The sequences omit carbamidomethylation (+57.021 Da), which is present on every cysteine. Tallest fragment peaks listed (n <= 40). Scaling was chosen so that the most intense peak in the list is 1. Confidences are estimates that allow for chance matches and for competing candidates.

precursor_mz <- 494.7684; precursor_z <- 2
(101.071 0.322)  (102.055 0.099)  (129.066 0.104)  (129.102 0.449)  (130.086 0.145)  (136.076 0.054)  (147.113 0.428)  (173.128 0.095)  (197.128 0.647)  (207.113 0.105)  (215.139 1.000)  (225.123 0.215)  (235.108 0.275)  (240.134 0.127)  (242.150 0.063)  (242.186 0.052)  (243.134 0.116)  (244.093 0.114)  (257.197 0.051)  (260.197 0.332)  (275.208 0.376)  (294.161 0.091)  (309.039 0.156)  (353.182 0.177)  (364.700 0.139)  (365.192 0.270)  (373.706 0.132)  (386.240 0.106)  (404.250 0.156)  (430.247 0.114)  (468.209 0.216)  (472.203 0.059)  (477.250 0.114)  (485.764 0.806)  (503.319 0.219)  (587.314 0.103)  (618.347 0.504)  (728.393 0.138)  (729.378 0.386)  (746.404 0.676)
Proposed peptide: EIQDVEKK
Probability correct: 99%
PTMs: none | Formula: C42H73N11O16 | Calculated monoisotopic mass: 987.5237 Da | Intensity explained: 77% | Backbone bonds with an ion: 7 of 7 | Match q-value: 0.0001
Labelled peaks: 101.07: imm. Q | 102.06: a1+ | 129.10: y1-H2O+ | 130.09: y1-NH3+ | 147.11: y1+ | 215.14: a2+ | 225.12: b2-H2O+ | 242.15: int IQ | 243.13: b2+ | 244.09: int QD | 257.20: y2-H2O+ | 275.21: y2+ | 353.18: b3-H2O+ | 364.70: y6-H2O++ | 365.19: y6-NH3++ | 373.71: y6++ | 386.24: y3-H2O+ | 404.25: y3+ | 430.25: y7++ | 468.21: b4-H2O+ | 472.20: int QDVE | 485.76: precursor-H2O++ | 503.32: y4+ | 618.35: y5+ | 728.39: y6-H2O+ | 729.38: y6-NH3+ | 746.40: y6+

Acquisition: Digested with trypsin. Instrument = Orbitrap Exploris 480; fragmentation = HCD.